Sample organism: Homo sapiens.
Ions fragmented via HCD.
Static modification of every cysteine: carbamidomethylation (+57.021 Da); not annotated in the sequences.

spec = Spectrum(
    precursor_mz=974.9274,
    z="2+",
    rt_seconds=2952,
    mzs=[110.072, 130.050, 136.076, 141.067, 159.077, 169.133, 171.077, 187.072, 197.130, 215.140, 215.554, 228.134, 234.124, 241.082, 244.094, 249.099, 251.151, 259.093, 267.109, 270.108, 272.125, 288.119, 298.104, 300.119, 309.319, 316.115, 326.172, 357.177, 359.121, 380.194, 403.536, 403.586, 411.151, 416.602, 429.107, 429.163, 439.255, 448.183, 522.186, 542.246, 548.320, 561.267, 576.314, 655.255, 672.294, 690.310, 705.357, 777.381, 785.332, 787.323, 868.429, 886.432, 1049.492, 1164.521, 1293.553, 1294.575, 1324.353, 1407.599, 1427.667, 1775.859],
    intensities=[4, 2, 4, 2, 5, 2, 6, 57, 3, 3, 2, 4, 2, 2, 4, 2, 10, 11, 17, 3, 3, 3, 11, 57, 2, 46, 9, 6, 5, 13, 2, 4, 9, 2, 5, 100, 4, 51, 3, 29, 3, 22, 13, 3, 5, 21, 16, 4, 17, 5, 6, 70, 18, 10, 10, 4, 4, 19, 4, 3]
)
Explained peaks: 429.163 is b4 | 886.432 is y7 | 187.072 is GE internal | 300.119 is b3 | 448.183 is y3 | 316.115 is GEE internal | 542.246 is b5 | 561.267 is y4 | 690.310 is y5 | 1407.599 is y11 | 1049.492 is y8 | 267.109 is HE internal | 785.332 is b7 | 705.357 is PVEIHE internal | 380.194 is EIH internal | 576.314 is PVEIH internal | 298.104 is GEE-H2O internal | 259.093 is EE internal | 1164.521 is y9 | 251.151 is IH internal | 1293.553 is y10 | 326.172 is PVE internal | 411.151 is b4-H2O | 171.077 is b2 | 357.177 is EIN internal | 868.429 is y7-H2O | 159.077 is GE-CO internal | 359.121 is NED internal | 672.294 is y5-H2O | 136.076 is immonium Y | 228.134 is IN internal | 244.094 is NE internal | 110.072 is immonium H | 439.255 is PVEI internal | 272.125 is a3 | 522.186 is NEDY internal | 197.130 is PV internal | 249.099 is HE-H2O internal | 241.082 is EE-H2O internal | 169.133 is PV-CO internal
Best candidate: [Acetyl]-AGEEINEDYPVEIHEY
ID confidence: 99%
Modifications: acetylation on the N-terminus
Calculated mass: 1947.8374 Da
Source protein: Nuclear nucleic acid-binding protein C1D (C1D, Q13901)
Location: 2-17
Protein's organism: Homo sapiens
Precursor neutral mass: 1947.840 Da
Residues whose order the peaks leave open: A1-G2, P10-V11, H14-Y16